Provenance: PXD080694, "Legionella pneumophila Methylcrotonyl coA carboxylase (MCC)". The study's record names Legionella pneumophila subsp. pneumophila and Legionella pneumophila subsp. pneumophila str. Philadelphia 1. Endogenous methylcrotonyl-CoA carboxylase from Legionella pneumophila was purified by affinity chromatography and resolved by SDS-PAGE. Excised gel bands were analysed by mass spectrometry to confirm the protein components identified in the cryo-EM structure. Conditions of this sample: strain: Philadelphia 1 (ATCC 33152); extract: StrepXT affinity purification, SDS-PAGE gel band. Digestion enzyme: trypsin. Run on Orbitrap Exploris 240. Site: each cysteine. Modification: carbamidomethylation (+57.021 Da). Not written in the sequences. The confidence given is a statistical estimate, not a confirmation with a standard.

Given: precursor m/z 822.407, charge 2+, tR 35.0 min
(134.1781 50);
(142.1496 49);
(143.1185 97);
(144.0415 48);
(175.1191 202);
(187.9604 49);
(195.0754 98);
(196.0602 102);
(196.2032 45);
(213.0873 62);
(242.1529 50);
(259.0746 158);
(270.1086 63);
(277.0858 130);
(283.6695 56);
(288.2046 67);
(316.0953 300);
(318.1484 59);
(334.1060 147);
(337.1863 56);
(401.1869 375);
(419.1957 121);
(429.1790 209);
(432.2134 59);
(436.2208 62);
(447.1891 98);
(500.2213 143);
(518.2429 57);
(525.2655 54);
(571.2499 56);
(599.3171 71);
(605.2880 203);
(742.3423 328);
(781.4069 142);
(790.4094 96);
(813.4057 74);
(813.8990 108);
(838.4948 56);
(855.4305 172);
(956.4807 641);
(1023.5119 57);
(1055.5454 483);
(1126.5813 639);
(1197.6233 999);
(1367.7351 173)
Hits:
- EM[Oxidation]GIAAVTIHSEVDR [99%]
Theoretical neutral mass: 1642.7985 Da; Intensity explained: 79%; Bond coverage: 10 of 14; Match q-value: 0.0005; Protein's organism: Legionella pneumophila; Neutral mass: 1642.799 Da; Residues whose order the peaks leave open: E1-M2, S11-D14
Identified fragments: y1 at 175.1191 | b2-64 at 213.0873 | b2-18 at 259.0746 | b3-64 at 270.1086 | b2 at 277.0858 | b3-18 at 316.0953 | internal M[Oxidation]GI at 318.1484 | b3 at 334.1060 | a4 at 419.1957 | b4-18 at 429.1790 | b4 at 447.1891 | b5-18 at 500.2213 | b6-64 at 525.2655 | b6-18 at 571.2499 | y11^2+ at 599.3171 | y5 at 605.2880 | y6 at 742.3423 | precursor-64^2+ at 790.4094 | precursor-18^2+ at 813.4057 | precursor-17^2+ at 813.8990 | y7 at 855.4305 | y8 at 956.4807 | y9 at 1055.5454 | y10 at 1126.5813 | y11 at 1197.6233 | y13 at 1367.7351